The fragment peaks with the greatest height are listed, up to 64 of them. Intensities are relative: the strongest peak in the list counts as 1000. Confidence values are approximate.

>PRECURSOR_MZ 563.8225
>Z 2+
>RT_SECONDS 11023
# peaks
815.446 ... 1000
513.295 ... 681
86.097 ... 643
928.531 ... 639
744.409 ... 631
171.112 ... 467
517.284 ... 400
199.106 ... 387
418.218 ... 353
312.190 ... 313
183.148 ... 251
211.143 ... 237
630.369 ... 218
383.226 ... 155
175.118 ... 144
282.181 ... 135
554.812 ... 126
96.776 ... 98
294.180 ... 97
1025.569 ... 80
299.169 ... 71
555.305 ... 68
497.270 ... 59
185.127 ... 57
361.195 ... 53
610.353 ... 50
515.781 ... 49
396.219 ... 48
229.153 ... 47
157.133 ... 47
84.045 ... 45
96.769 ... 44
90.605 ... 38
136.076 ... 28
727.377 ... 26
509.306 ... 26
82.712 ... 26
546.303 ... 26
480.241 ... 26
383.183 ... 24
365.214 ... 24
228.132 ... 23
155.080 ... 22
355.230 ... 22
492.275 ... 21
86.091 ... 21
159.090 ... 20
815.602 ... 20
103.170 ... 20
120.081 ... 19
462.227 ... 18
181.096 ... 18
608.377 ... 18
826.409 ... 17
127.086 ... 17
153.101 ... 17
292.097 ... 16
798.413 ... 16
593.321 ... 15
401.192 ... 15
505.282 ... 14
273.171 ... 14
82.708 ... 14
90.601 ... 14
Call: TPLANLVGWR
Conf.: 99%
Could also be: none in contention
Chemical formula: C52H83N15O13
Monoisotopic mass: 1125.6295 Da
Matched intensity: 90%
Bonds covered: 9 of 9
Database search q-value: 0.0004
Order taken from the database: none
Fragment annotation:
  815.45 y7
  513.30 y9^2
  86.10 imm L/I
  928.53 y8
  744.41 y6
  171.11 a2
  517.28 y4
  199.11 b2
  418.22 y3
  312.19 b3
  183.15 internal PL-CO
  211.14 internal PL
  630.37 y5
  383.23 b4
  175.12 y1
  282.18 internal PLA
  554.81 parent-H2O^2
  294.18 b3-H2O
  299.17 internal LAN
  555.31 parent-NH3^2
  497.27 b5
  185.13 internal LA
  361.20 y2
  610.35 b6
  157.13 internal LA-CO
  727.38 y6-NH3
  509.31 internal PLANL
  480.24 b5-NH3
  365.21 b4-H2O
  228.13 internal NL
  355.23 a4
  159.09 imm W
  181.10 b2-H2O
  608.38 internal PLANLV
  798.41 y7-NH3
  593.32 b6-NH3
  401.19 y3-NH3

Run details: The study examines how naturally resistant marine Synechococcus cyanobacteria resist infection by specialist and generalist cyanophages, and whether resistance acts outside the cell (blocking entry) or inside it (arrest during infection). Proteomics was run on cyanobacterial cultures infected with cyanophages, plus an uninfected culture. Experimental condition: organism: Synechococcus; treatment: cyanophage infection. Enzymatic digestion was performed using trypsin. Data were collected with HCD fragmentation on Q Exactive.